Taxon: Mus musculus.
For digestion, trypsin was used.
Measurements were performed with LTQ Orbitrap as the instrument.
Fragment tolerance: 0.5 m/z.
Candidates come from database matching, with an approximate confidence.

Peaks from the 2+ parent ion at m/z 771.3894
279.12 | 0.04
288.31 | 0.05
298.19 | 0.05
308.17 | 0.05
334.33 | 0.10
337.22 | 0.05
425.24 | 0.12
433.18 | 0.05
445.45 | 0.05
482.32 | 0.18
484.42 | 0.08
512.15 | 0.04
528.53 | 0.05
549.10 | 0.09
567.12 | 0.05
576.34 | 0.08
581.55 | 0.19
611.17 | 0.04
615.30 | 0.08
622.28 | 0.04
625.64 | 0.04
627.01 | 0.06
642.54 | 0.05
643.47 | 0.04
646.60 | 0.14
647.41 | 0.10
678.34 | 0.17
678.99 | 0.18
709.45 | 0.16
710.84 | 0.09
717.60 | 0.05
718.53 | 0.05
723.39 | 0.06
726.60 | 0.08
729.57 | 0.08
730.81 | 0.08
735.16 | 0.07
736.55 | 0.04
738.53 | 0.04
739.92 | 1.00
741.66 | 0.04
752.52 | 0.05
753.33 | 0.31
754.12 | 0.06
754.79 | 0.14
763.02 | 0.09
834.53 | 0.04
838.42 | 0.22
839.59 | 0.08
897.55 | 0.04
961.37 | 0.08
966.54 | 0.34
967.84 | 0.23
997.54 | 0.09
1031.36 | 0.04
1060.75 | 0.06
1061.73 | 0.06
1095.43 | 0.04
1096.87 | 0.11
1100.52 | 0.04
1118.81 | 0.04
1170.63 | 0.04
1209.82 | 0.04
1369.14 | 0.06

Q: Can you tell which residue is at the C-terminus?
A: Arginine (R)

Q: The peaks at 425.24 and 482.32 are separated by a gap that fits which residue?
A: A gap of 57.08 fits glycine (G), residue mass 57.02.

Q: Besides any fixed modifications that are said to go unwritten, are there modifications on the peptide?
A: Yes. Modification(s): oxidation on M3.

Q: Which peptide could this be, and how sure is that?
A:
1. ADM[Oxidation]LEKEQVGHIR (high)

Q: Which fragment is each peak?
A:
288.31,y2
334.33,b3
425.24,y3
482.32,y4
576.34,b5
581.55,y5
678.34,y11²⁺
709.45,y6
838.42,y7
839.59,y7 iso1
961.37,b8
966.54,y8
1100.52,b10-NH3

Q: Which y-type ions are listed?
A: y2, y3, y4, y5, y6, y7, y8 and y11.

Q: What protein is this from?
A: Serine/threonine-protein kinase 38 (Stk38, Q91VJ4), residues 123 to 135.